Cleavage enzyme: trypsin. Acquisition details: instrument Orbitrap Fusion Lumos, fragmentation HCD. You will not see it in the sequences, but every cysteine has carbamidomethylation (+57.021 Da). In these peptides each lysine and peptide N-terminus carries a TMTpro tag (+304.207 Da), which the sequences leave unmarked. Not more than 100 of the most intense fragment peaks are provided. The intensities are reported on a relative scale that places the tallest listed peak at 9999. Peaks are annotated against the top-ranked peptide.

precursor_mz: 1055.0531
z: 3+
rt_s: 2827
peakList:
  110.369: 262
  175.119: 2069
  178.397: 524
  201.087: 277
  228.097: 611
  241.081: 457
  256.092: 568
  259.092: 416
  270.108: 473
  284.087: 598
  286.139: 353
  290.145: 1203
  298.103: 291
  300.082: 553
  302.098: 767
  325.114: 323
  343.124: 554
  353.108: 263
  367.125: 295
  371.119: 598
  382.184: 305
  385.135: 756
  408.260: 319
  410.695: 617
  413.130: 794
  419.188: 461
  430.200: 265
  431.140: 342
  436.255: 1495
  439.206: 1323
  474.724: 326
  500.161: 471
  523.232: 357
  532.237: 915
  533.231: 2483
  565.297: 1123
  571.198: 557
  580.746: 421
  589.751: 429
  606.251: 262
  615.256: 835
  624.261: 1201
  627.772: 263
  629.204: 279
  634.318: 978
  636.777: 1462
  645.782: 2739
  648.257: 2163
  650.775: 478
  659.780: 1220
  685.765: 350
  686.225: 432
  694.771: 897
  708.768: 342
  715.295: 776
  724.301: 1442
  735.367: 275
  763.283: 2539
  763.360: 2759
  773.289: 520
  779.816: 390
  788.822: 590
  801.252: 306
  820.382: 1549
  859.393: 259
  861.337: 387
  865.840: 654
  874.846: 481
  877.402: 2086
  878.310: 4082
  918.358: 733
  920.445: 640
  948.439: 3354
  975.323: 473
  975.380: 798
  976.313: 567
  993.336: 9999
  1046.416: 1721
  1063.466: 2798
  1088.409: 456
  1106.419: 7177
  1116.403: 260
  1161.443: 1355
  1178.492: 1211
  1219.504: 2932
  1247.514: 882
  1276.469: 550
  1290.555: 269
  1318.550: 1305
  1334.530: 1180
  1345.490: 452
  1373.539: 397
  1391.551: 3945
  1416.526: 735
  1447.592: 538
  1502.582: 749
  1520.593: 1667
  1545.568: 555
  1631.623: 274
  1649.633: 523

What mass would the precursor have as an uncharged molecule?
By the relation M = (m/z − 1.00728) × 3, M is 3162.137 Da.

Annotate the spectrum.
175.119  y1
290.145  y2
419.188  y3
533.231  y4
648.257  y5
763.283  y6
878.310  y7
993.336  y8
1106.419  y9
1219.504  y10
1334.530  y11
1391.551  y12
1520.593  y13
1649.633  y14
436.255  b1
565.297  b2
861.337  b4
918.358  b5
975.380  b6
1046.416  b7
1161.443  b8
1276.469  b9
975.323  y8-H2O
976.313  y8-NH3
1088.409  y9-H2O
1373.539  y12-H2O
1502.582  y13-H2O
1631.623  y14-H2O
634.318  b3-H3PO4
763.360  b4-H3PO4
820.382  b5-H3PO4
877.402  b6-H3PO4
948.439  b7-H3PO4
1063.466  b8-H3PO4
1178.492  b9-H3PO4
1345.490  b10-H3PO4
1416.526  b11-H3PO4
1545.568  b12-H3PO4
408.260  a1
201.087  int. AE
241.081  int. EE-H2O
259.092  int. EE
286.139  int. GDL
302.098  int. ADD
431.140  int. EEGD

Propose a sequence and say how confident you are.
MES[Phospho]EGGADDS[Phospho]AEEGDLLDDDDNEDR (secure, 99%)